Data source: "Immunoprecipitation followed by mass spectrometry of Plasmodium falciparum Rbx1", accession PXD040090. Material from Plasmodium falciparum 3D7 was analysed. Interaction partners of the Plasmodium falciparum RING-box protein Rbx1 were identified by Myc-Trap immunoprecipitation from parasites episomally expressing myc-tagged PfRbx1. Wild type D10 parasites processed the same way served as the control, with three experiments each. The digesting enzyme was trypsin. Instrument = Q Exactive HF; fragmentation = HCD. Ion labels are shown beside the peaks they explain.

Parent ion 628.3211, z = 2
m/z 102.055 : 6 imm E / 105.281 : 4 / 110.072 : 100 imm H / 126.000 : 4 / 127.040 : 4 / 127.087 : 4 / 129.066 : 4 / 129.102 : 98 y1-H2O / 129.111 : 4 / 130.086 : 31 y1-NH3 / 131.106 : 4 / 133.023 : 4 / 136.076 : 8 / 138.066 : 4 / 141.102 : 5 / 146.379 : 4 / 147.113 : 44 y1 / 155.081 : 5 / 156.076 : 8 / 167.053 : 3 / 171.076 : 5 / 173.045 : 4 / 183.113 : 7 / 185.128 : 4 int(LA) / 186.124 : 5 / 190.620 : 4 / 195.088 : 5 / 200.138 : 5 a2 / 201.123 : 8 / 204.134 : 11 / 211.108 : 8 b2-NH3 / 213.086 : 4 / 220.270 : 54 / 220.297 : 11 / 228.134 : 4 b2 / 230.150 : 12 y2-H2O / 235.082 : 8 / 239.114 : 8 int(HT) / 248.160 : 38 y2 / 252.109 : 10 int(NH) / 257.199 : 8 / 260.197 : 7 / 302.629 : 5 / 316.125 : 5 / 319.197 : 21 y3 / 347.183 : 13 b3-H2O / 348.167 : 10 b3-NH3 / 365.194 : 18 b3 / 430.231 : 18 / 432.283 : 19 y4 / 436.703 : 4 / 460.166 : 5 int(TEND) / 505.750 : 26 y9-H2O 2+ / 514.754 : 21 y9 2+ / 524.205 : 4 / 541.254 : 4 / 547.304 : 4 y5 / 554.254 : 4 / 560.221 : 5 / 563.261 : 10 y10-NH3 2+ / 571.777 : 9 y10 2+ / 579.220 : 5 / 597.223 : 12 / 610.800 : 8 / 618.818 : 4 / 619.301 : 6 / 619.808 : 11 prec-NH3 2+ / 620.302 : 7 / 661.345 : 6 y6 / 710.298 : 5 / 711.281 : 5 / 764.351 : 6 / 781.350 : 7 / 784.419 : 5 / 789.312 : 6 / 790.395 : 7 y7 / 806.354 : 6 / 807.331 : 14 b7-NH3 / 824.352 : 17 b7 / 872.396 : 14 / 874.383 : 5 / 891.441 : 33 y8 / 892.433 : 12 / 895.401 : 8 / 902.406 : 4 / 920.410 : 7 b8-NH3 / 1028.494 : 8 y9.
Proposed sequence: LNHTENDLATK 0.99
Modifications: none; Chemical formula: C52H86N16O20; Calculated mass: 1254.6204 Da; Bond coverage: 10 of 10; Species: Plasmodium falciparum; Neutral mass: 1254.628 Da; Stretches of unproven order: none